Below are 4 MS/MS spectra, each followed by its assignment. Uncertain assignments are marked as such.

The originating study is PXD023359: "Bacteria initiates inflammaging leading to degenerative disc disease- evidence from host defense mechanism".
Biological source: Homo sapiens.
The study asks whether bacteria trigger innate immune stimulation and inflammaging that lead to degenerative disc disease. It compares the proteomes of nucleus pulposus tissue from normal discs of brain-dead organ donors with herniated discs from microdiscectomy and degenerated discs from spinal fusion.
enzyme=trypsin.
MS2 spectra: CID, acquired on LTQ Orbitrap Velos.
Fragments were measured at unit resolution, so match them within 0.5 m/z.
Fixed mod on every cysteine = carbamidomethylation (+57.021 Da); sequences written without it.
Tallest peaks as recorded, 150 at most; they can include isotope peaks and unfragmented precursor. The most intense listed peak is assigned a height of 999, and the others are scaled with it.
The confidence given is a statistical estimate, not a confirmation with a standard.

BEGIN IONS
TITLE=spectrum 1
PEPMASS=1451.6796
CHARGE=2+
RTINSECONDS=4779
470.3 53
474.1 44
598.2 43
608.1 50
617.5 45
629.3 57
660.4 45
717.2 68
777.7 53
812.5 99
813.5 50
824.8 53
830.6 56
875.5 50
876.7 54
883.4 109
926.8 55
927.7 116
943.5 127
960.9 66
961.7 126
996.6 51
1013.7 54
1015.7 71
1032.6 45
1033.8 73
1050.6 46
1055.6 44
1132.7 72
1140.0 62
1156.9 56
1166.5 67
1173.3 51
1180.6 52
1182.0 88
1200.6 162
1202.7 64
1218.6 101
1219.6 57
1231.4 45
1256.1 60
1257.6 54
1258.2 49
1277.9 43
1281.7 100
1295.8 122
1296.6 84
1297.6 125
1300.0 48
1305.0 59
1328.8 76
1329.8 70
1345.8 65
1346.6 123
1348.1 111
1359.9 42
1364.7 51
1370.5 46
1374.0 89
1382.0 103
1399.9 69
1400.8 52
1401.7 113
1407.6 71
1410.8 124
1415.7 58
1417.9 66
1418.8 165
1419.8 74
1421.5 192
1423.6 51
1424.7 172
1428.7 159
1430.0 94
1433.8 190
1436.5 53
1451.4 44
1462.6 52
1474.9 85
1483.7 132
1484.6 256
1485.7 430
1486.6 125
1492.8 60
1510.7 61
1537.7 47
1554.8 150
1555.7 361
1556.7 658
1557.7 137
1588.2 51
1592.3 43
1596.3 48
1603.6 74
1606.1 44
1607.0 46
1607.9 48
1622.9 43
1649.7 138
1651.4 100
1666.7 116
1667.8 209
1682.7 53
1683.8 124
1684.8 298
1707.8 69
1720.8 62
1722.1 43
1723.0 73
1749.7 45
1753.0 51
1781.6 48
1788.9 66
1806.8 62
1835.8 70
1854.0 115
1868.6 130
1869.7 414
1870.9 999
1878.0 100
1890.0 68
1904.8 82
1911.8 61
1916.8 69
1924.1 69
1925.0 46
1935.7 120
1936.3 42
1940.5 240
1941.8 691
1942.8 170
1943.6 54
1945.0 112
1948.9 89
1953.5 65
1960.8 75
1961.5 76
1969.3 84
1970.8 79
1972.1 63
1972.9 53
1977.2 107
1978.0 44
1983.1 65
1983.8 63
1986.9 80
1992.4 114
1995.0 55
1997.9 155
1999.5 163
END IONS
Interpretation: LATTGQLYLAWQAGMDM(+15.99)CSAGWLADR
Reliability: likely, 75%
Also possible: LATTGQLYLAWQAGM(+15.99)DMCSAGWLADR, unlikely, 10%
Localization is not certain.
Taxon: Homo sapiens
Neutral mass: 2901.345 Da
Fragment annotation, assuming the first: 660.4 = y5; 830.6 = b8-H2O; 875.5 = y8; 961.7 = b9; 1015.7 = b10-NH3; 1032.6 = b10; 1218.6 = b11; 1219.6 = b11+i; 1297.6 = y11; 1328.8 = b12-H2O; 1399.9 = b13-H2O; 1417.9 = b13; 1428.7 = y12; 1474.9 = b14; 1485.7 = y13; 1486.6 = y13+i; 1556.7 = y14; 1557.7 = y14+i; 1667.8 = y15-NH3; 1684.8 = y15; 1870.9 = y16; 1941.8 = y17; 1942.8 = y17+i

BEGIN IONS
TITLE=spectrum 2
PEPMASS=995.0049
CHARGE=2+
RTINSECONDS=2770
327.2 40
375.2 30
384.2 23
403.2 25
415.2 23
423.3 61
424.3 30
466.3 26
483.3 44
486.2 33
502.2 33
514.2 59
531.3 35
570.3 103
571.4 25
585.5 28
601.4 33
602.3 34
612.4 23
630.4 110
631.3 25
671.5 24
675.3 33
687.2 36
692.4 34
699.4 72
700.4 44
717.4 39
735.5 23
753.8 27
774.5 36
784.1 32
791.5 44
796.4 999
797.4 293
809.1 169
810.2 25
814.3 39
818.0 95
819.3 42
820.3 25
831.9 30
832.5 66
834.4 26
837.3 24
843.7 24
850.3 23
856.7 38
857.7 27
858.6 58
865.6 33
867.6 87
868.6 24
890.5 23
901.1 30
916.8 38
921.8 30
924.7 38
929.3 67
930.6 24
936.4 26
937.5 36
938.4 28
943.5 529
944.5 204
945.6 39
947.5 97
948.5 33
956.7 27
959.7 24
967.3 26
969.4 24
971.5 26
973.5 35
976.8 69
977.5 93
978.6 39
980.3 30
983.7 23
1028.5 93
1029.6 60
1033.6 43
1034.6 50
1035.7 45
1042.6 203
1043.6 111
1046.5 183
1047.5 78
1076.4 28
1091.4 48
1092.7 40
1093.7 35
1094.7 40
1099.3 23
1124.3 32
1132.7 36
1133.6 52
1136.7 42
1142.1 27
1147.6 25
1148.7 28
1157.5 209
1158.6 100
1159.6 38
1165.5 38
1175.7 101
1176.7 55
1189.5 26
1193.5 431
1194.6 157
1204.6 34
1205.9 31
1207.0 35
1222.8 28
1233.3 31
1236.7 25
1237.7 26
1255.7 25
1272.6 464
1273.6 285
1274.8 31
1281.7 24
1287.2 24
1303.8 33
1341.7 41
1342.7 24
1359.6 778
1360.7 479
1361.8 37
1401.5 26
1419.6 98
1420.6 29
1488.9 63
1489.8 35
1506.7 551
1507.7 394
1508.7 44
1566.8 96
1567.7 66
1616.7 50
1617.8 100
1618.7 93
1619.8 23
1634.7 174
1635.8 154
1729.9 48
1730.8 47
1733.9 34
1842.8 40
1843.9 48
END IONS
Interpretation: CPPKFSNNPKELTVETK
Reliability: probable, 95%
Also possible: none found
Theoretical neutral mass: 1988.0037 Da
Precursor error: -4.3 ppm
Taxon: Homo sapiens
Neutral mass: 1987.995 Da
Fragment annotation: 483.3 = b4; 602.3 = a5; 630.4 = b5; 631.3 = b5+i; 717.4 = b6; 809.1 = y14-H2O(2+); 814.3 = b7-NH3; 818.0 = y14(2+); 947.5 = y8; 948.5 = y8+i; 1158.6 = y10; 1159.6 = y10+i; 1272.6 = y11; 1273.6 = y11+i; 1359.6 = y12; 1360.7 = y12+i; 1506.7 = y13; 1507.7 = y13+i; 1617.8 = y14-NH3; 1618.7 = y14-NH3+i; 1634.7 = y14; 1635.8 = y14+i; 1842.8 = b16; 1843.9 = b16+i

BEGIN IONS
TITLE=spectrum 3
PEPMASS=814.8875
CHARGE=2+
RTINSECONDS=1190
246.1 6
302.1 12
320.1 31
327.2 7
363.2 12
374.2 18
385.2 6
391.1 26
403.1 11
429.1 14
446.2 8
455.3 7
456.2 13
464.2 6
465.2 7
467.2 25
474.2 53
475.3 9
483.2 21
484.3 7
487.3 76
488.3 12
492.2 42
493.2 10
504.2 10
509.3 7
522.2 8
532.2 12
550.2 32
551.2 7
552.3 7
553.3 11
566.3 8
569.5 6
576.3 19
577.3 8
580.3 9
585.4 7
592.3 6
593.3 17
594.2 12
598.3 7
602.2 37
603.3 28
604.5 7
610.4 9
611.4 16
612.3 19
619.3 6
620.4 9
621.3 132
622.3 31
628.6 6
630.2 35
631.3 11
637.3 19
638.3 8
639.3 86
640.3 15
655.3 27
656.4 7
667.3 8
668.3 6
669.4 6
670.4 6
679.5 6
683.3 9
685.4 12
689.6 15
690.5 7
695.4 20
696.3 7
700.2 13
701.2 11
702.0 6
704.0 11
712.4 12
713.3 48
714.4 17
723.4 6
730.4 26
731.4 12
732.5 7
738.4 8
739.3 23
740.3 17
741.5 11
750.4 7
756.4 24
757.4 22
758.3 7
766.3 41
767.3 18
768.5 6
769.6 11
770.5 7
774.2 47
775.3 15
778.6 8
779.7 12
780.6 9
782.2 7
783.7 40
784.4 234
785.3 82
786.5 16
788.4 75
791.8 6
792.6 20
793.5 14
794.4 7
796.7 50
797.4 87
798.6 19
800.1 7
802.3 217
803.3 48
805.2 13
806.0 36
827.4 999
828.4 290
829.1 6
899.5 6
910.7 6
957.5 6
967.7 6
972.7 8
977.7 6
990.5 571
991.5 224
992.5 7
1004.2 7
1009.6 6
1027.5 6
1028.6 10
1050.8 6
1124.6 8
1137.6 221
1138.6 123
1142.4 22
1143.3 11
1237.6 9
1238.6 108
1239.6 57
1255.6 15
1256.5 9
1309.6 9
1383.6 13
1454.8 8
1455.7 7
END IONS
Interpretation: (+42.01)-MAQYGHPSPLGMAAR
Reliability: possible, 40%
Also possible: none found
Neutral mass: 1627.760 Da
Fragment annotation: 487.3 = y5-H2O; 488.3 = y5-H2O+i; 713.3 = b6-NH3; 714.4 = b6-NH3+i; 730.4 = b6; 731.4 = b6+i; 784.4 = y8-H2O; 785.3 = y8-H2O+i; 802.3 = y8; 803.3 = y8+i; 806.0 = parent-H2O(2+); 827.4 = b7; 828.4 = b7+i; 1238.6 = y12-H2O

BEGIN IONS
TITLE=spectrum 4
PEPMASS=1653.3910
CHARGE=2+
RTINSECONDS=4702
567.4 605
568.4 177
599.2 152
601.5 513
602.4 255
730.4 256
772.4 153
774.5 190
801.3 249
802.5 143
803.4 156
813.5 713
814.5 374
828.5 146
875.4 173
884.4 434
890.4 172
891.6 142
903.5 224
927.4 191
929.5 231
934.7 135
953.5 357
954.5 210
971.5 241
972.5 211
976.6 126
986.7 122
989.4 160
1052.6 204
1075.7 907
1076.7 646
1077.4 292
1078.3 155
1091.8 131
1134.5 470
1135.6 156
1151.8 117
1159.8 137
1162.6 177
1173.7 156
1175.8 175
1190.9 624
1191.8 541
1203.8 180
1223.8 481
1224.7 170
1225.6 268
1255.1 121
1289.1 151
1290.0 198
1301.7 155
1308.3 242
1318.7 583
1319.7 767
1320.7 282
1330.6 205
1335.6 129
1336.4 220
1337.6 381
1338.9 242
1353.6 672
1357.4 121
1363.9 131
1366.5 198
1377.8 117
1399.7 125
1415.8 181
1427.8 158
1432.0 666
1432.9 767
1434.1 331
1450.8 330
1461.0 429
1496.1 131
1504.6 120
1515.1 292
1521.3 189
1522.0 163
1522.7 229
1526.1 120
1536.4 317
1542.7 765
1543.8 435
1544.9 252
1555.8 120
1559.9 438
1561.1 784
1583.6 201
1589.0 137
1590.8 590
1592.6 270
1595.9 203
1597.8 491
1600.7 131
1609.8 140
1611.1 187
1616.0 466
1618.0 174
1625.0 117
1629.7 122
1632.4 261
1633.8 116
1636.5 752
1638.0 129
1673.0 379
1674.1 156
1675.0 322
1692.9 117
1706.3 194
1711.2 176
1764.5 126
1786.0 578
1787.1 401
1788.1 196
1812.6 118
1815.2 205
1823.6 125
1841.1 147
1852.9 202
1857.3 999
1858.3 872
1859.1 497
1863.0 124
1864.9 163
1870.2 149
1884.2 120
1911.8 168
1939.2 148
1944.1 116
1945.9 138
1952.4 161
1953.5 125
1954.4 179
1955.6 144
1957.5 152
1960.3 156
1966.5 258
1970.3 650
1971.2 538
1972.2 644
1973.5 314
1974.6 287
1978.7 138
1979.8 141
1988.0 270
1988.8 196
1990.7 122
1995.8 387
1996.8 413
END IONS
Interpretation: (-17.03)-QLYNVEATSYALLALLQLKDFDFVPPVVR
Reliability: confident, 99%
Also possible: none found
Theoretical neutral mass: 3304.7748 Da
Precursor error: -2.2 ppm
Taxon: Homo sapiens
Neutral mass: 3304.767 Da
Fragment annotation: 567.4 = y5; 568.4 = y5+i; 601.5 = b5; 602.4 = b5+i; 730.4 = b6; 813.5 = y7; 814.5 = y7+i; 971.5 = b9-H2O; 989.4 = b9; 1075.7 = y9; 1076.7 = y9+i; 1190.9 = y10; 1191.8 = y10+i; 1223.8 = b11; 1224.7 = b11+i; 1289.1 = y23(2+); 1318.7 = y11 or b12-H2O; 1319.7 = b12-NH3; 1320.7 = b12-NH3+i; 1353.6 = y24(2+); 1432.0 = y12; 1432.9 = b13-NH3; 1434.1 = b13-NH3+i; 1559.9 = y13; 1673.0 = y14; 1674.1 = y14+i; 1786.0 = y15; 1787.1 = y15+i; 1857.3 = y16; 1858.3 = y16+i; 1970.3 = y17; 1971.2 = y17+i